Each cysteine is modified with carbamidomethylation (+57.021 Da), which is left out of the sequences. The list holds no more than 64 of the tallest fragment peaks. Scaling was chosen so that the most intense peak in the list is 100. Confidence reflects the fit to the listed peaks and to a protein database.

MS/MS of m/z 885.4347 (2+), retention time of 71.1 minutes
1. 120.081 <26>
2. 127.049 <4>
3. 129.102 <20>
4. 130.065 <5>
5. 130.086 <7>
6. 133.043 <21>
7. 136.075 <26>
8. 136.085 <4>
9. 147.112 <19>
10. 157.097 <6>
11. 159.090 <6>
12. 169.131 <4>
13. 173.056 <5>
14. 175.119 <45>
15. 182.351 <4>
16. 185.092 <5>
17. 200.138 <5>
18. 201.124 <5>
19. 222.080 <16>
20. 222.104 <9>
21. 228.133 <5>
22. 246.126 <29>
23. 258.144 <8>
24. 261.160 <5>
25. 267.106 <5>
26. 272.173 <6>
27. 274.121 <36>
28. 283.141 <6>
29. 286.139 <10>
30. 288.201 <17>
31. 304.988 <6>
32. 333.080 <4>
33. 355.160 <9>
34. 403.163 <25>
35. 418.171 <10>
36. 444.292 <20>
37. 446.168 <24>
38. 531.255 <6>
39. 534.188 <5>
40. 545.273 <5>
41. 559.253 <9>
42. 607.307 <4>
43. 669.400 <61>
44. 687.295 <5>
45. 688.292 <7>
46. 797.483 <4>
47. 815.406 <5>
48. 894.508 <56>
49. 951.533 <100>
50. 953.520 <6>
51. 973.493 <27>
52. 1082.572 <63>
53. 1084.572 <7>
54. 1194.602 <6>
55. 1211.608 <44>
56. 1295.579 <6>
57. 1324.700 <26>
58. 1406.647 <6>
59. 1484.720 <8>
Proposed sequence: N(deam)GICLEMGPQPQGVLR - 0.98
Elemental formula: C74H124N22O24S2
Theoretical neutral mass: 1768.8600 Da
Explained intensity: 72%
Bond coverage: 11 of 15
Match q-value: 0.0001
Precursor neutral mass: 1768.855 Da
Residues the ladder does not order: N1-G2, P9-Q10, P11-Q12, G13-V14
Explained peaks: 129.10 [int(GV-CO)], 133.04 [Imm-C(cam)], 157.10 [int(GV)], 173.06 [b2], 175.12 [y1], 246.13 [int(IC-CO)], 258.14 [a3], 274.12 [int(IC)], 283.14 [int(GPQ)], 286.14 [b3], 288.20 [y2], 403.16 [int(CLE)], 418.17 [a4], 444.29 [y4], 446.17 [b4], 531.26 [a5], 559.25 [b5], 669.40 [y6], 688.29 [b6], 894.51 [y8], 951.53 [y9], 1082.57 [y10], 1194.60 [y11-NH3], 1211.61 [y11], 1324.70 [y12], 1484.72 [y13]

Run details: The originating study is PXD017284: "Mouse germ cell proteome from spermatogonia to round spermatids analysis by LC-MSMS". The sample was prepared from Mus musculus. The sample: material: male germ cells; fraction: fraction 2. The sample was digested using trypsin. Instrument: Q Exactive HF; fragmentation: HCD.